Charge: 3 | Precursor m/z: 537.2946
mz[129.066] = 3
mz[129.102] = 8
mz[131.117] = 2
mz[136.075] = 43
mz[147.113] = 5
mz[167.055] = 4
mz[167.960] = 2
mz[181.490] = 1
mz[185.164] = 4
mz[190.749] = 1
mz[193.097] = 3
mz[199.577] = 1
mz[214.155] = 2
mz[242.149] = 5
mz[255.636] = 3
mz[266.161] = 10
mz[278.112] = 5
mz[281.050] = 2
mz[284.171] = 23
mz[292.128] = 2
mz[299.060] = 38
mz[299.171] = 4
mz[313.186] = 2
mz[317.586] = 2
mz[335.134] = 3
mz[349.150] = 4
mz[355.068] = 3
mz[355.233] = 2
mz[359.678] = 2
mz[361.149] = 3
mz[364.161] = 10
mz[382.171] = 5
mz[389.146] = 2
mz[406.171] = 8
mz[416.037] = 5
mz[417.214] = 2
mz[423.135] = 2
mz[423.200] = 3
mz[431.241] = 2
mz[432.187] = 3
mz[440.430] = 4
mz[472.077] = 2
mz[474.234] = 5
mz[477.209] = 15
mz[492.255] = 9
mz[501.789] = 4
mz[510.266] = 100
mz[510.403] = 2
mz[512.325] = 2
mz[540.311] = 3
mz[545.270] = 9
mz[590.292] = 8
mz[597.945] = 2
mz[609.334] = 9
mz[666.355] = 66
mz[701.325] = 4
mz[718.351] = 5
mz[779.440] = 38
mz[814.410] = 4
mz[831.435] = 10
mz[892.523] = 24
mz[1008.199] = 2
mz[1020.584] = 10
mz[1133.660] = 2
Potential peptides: {"AGYNAIQLIGVPEHK": "99%"}
Elemental formula: C73H116N20O21
Calculated monoisotopic mass: 1608.8624 Da
Precursor error: -0.3 ppm
Cleavages seen: 12 of 14
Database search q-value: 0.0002
Order not fixed by the main ion series: A1-G2, P12-E13
What each peak is: 129.07 (b2); 129.10 (y1-H2O); 136.08 (immonium Y); 147.11 (y1); 214.16 (int. IQ-CO); 242.15 (int. IQ); 255.64 (y4++); 266.16 (y2-H2O); 278.11 (int. YN); 284.17 (y2); 292.13 (b3); 299.17 (int. NAI); 313.19 (int. AIQ); 335.13 (int. GYN); 349.15 (int. YNA); 355.23 (int. IQL); 364.16 (int. PEH); 389.15 (b4-NH3); 406.17 (b4); 477.21 (b5); 492.26 (y4-H2O); 501.79 (y9-H2O++); 510.27 (y4); 590.29 (b6); 609.33 (y5); 666.36 (y6); 701.33 (b7-NH3); 718.35 (b7); 779.44 (y7); 814.41 (b8-NH3); 831.44 (b8); 892.52 (y8); 1020.58 (y9); 1133.66 (y10)

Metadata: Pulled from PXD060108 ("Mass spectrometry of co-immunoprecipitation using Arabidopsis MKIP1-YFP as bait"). Derived from Arabidopsis thaliana. Sample details: strain: Col-0; extract: anti-YFP co-immunoprecipitate. Enzyme: trypsin. The instrument in this experiment was Q Exactive. Where isotope peaks gave a fragment's charge, it was converted to its singly charged m/z.